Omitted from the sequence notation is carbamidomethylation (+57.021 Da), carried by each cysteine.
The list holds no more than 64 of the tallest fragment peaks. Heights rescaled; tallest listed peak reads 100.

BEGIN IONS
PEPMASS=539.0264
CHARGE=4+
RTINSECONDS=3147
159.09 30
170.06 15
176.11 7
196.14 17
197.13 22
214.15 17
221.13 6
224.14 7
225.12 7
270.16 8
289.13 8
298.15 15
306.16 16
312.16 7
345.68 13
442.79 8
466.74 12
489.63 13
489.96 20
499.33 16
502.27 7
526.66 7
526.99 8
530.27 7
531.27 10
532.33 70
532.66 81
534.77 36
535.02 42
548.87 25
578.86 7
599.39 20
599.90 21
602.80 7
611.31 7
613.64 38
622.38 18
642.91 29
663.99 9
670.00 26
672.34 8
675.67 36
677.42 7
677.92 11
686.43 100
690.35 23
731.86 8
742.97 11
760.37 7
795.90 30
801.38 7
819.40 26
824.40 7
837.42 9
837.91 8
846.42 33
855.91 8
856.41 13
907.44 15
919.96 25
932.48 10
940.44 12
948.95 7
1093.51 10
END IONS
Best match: KWFTPREFEIEGDRGASK
Confidence: 90%
Next best: nothing close
PTMs: none
Share of listed intensity explained: 36%
Species: Homo sapiens
Identified fragments: 690.35 (y_7), 345.68 (y_7(2+)), 819.40 (y_8), 932.48 (y_9), 466.74 (y_9(2+)), 531.27 (y_10(2+)), 795.90 (y_14(2+)), 846.42 (y_15(2+)), 919.96 (y_16(2+)), 613.64 (y_16(3+)), 675.67 (y_17(3+)), 611.31 (b_9(2+)), 672.34 (y_7-H2O), 801.38 (y_8-H2O), 837.42 (y_15-H2O(2+)), 837.91 (y_15-NH3(2+)), 298.15 (b_2-NH3), 602.80 (b_9-NH3(2+)), 534.77 (precursor-NH3(4+)), 159.09 (immonium W), 535.02 (precursor-NH3(4+)+i)

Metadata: Sample organism: Homo sapiens. Sample conditions: strain: U2OS; treatment: hydroxyurea; time: 2 h; extract: His10-SUMO-2 conjugate purification (denaturing). The protein sample was treated with trypsin for digestion. The fragments were produced by HCD.